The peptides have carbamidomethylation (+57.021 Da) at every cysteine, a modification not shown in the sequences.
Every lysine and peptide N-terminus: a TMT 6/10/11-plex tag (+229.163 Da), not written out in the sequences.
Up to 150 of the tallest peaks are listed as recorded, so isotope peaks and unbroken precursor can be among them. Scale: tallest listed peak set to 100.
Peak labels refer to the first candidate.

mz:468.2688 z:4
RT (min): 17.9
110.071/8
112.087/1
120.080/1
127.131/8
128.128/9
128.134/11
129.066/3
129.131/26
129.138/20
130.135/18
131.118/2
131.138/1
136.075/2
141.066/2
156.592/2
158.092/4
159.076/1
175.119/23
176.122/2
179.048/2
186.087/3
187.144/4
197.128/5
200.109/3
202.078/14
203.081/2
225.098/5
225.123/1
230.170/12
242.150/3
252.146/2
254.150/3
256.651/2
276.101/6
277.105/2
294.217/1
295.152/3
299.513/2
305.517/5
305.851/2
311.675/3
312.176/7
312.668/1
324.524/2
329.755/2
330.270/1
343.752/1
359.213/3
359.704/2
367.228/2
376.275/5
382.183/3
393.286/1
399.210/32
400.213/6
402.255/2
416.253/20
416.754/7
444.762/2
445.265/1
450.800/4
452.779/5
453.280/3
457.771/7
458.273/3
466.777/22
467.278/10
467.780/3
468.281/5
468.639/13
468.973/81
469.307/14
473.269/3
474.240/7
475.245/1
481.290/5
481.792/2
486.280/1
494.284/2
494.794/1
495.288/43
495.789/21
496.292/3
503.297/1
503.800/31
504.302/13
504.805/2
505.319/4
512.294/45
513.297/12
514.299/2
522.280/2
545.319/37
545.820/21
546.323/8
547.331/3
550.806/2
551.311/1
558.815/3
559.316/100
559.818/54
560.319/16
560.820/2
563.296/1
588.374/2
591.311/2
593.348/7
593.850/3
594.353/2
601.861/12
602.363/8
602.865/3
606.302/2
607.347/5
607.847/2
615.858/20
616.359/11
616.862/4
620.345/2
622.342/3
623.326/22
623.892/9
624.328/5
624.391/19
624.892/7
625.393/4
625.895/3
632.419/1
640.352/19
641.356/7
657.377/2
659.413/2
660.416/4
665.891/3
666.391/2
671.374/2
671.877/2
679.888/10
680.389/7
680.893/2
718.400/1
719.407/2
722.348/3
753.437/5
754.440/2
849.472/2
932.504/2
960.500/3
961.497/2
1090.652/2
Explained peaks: 110.071 imm(H), 112.087 imm(R-NH3), 127.131 reporter ion, 128.128 reporter ion, 128.134 reporter ion, 129.131 reporter ion, 129.138 reporter ion, 130.135 reporter ion, 131.138 reporter ion, 141.066 internal TG-H2O, 156.592 y(2)^2+, 158.092 y(1)-NH3, 159.076 internal TG, 175.119 y(1), 176.122 y(1) M+1, 186.087 internal GQ, 200.109 y(3)^2+, 225.098 internal SH, 230.170 cleaved tag, 242.150 internal QL, 256.651 y(4)^2+, 295.152 y(2)-NH3, 311.675 y(5)-H2O^2+, 312.176 y(2), 359.213 b(1), 382.183 y(3)-NH3, 399.210 y(3), 400.213 y(3) M+1, 416.253 b(3)^2+, 416.754 b(3)^2+ M+1, 457.771 b(4)-H2O^2+, 458.273 b(4)-H2O^2+ M+1, 474.240 b(2), 475.245 b(2) M+1, 486.280 b(5)-H2O^2+, 494.284 y(4)-H2O, 495.288 b(5)^2+, 495.789 b(5)^2+ M+1, 496.292 b(5)^2+ M+2, 512.294 y(4), 513.297 y(4) M+1, 514.299 y(4) M+2, 550.806 b(6)-NH3^2+, 551.311 b(6)-NH3^2+ M+1, 559.316 b(6)^2+, 559.818 b(6)^2+ M+1, 560.319 b(6)^2+ M+2, 560.820 b(6)^2+ M+3, 607.347 b(7)-NH3^2+, 607.847 b(7)-NH3^2+ M+1, 615.858 b(7)^2+, 616.359 b(7)^2+ M+1, 616.862 b(7)^2+ M+2, 622.342 y(5)-H2O, 623.326 y(5)-NH3, 624.328 y(5)-NH3 M+1, 640.352 y(5), 641.356 y(5) M+1, 671.374 b(8)-NH3^2+, 671.877 b(8)-NH3^2+ M+1, 679.888 b(8)^2+, 680.389 b(8)^2+ M+1, 680.893 b(8)^2+ M+2, 753.437 y(6), 754.440 y(6) M+1
Top candidate: EDKTGQLQLSHR, probability 99%
Elemental formula: C74[13C]8H138N22[15N]2O25
Theoretical neutral mass: 1869.0474 Da
Bonds covered: 10 of 11
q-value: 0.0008
Observed mass: 1869.046 Da
Residues whose order the peaks leave open: T4-G5

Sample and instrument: Sampled organism(s): Chryseobacterium sp. P567. Experimental condition: strain: WX1; material: cells; time: 24 h; medium: doxycycline degradation medium. Proteins were digested with trypsin. Fragmentation: HCD; instrument: Orbitrap Exploris 480.